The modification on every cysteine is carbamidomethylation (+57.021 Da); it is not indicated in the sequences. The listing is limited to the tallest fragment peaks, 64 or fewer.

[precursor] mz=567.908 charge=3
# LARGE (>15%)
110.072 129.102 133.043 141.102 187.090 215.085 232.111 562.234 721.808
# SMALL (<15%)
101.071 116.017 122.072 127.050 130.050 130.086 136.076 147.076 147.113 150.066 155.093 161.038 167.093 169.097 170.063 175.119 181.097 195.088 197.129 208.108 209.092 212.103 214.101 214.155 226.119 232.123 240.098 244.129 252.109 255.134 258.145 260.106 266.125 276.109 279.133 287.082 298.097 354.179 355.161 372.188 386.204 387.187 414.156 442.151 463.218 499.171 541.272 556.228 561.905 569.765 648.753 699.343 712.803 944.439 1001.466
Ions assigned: y1 +K = 147.113; y4 +HQE = 541.272; y6 +GT = 699.343; y9 +GST = 944.439; y10 +G = 1001.466; y11 2+ +H = 569.765; y14 2+ +GSC = 721.808; b2 +CV = 260.106; y1-H2O = 129.102; y1-NH3 = 130.086; y2-H2O = 258.145; y3-H2O = 386.204; y3-NH3 = 387.187; y14-H2O 2+ = 712.803; a1 = 133.043; a2 = 232.111; p-H2O 3+ = 561.905; p-NH3 3+ = 562.234; int(HG-CO) = 167.093; int(HG) = 195.088; int(VGS-H2O) = 226.119; int(VGS) = 244.129; int(HGG) = 252.109; int(HQ) = 266.125; int(CH) = 298.097; int(GSCH) = 442.151; immonium Q = 101.071; immonium H = 110.072
Candidates, best first:
1. CVGSCHGGSTGTHQEK: 90%
Modifications: only the fixed ones
Elemental formula: C65H104N24O26S2
Monoisotopic mass: 1700.6995 Da
Intensity explained: 65%
Backbone bonds with an ion: 7 of 15
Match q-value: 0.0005
Neutral mass: 1700.702 Da
Residues whose order the peaks leave open: C1-V2, G3-C5, G8-T10, G11-T12, H13-E15

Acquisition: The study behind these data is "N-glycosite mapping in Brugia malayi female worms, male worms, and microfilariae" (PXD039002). This sample is of Brugia malayi origin. The sample: material: microfilariae; time: microfilariae; treatment: PNGase F deglycosylation in 18O water; extract: total tryptic peptides (no enrichment). Protease for the digest: trypsin. Data were collected with HCD fragmentation on Q Exactive.